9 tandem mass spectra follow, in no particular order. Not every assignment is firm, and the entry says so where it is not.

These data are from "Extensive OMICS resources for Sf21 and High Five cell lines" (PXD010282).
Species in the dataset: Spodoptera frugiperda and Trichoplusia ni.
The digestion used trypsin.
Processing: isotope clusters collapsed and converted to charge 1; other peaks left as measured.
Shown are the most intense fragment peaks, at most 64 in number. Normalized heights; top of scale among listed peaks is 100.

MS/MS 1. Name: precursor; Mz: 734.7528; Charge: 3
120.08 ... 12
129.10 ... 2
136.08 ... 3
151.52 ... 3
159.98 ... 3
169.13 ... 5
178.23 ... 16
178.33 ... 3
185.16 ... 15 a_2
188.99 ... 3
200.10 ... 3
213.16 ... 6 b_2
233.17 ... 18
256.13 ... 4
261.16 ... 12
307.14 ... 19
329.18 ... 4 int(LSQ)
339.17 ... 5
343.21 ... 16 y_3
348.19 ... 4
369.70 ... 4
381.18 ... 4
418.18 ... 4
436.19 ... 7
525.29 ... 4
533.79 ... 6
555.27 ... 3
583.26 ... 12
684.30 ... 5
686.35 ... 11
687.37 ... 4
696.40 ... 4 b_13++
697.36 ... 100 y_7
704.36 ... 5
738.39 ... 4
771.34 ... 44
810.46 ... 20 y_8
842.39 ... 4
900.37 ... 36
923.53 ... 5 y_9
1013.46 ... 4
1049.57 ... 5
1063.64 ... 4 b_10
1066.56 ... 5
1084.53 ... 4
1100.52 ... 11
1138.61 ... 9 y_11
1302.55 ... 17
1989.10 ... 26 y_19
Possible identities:
1. LVPGRENLALSQLIPAADAPR at M+1, high

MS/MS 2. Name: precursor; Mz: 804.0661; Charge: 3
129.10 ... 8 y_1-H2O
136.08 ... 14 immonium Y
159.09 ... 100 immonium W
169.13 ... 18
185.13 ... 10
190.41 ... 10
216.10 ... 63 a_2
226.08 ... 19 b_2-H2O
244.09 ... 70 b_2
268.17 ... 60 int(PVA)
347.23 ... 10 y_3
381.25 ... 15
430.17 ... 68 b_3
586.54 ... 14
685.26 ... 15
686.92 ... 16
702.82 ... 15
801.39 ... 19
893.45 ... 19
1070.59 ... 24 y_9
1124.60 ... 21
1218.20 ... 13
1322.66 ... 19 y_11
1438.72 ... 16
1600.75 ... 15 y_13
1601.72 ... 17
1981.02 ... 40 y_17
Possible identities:
1. NEWPVAIYN[Deamidated]DHPFHQLTTVK, moderate

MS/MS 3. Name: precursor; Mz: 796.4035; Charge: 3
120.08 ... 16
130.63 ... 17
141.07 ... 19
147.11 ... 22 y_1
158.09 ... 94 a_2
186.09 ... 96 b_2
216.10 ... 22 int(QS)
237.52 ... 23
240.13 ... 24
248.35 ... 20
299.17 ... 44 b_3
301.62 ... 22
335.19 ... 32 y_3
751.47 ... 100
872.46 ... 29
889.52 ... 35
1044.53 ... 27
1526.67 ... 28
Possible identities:
1. NALEQSLQDM[Oxidation]HDVLLQSITSK at M+1, high

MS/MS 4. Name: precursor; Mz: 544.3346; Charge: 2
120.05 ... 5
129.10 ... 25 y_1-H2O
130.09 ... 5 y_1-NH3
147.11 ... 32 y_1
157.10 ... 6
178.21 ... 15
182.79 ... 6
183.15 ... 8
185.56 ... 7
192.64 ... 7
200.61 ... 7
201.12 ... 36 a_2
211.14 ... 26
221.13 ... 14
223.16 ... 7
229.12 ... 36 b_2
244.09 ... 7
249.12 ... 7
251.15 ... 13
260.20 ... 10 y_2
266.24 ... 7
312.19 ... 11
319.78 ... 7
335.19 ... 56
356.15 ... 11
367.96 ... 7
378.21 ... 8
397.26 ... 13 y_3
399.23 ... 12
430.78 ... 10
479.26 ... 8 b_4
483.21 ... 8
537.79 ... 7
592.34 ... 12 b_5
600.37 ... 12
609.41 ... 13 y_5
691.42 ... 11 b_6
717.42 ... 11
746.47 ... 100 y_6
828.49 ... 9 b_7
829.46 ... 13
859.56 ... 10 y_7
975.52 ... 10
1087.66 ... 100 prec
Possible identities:
1. DLIHLVHLK, very high

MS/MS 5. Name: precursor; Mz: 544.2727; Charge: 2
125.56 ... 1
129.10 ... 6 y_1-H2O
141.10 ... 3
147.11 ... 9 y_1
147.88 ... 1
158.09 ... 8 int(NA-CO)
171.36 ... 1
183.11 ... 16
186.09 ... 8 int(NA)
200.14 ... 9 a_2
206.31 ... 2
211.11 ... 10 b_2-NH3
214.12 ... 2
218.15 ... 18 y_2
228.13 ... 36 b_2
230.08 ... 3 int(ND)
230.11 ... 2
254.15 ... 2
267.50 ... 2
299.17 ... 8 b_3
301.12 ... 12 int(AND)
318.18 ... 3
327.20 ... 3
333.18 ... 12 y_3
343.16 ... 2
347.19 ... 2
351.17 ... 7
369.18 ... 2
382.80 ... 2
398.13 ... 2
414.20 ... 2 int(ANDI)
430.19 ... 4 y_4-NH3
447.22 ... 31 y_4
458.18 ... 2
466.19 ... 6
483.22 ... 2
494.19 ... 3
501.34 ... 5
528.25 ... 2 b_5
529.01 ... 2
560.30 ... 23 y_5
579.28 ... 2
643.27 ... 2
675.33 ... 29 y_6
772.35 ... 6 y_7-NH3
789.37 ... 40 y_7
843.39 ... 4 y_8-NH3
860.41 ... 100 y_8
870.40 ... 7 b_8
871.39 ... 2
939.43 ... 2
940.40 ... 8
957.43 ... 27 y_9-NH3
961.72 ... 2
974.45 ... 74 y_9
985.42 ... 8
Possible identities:
1. INANDINDAK, very high

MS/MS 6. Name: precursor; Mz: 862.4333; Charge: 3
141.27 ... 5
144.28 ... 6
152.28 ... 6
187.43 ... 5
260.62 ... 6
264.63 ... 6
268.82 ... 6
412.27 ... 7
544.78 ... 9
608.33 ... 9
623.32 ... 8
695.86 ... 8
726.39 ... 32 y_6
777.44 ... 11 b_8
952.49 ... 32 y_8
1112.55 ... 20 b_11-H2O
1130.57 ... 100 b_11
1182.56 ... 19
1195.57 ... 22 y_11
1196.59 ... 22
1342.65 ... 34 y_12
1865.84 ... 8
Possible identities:
1. [Carbamyl]-VLRPPGGGHTDIFGGEPEPQQTPR, very low

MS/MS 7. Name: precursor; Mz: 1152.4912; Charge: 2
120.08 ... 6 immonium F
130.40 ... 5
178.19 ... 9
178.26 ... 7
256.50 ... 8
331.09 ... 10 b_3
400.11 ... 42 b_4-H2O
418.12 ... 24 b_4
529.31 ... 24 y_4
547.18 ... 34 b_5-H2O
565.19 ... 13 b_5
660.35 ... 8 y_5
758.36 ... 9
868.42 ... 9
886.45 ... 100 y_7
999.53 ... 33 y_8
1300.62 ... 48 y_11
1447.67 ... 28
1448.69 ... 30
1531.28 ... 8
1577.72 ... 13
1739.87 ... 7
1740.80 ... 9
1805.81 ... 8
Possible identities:
1. [Carbamyl]-DDGSFYEFGEDIPEMPERK, high

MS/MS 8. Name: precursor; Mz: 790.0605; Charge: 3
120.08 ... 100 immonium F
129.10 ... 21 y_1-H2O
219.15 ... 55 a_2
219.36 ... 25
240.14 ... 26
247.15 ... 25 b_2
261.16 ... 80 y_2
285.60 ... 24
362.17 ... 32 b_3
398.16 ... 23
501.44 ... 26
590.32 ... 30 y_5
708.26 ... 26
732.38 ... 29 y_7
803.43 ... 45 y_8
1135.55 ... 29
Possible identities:
1. VFDAGIEKLDFSN[Deamidated]GAAAADTINK, high

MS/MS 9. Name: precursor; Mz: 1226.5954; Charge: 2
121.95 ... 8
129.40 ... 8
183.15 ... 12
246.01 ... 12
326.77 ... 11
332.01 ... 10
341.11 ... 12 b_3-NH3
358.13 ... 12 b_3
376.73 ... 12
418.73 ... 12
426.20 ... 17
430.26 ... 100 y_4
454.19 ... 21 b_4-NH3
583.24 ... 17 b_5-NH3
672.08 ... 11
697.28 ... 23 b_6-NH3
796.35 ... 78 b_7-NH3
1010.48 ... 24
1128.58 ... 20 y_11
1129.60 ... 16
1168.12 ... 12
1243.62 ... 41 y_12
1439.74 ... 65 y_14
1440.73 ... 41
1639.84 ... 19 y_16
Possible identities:
1. QDNLENVAEPVN[Deamidated]GAINDEVPVSK, high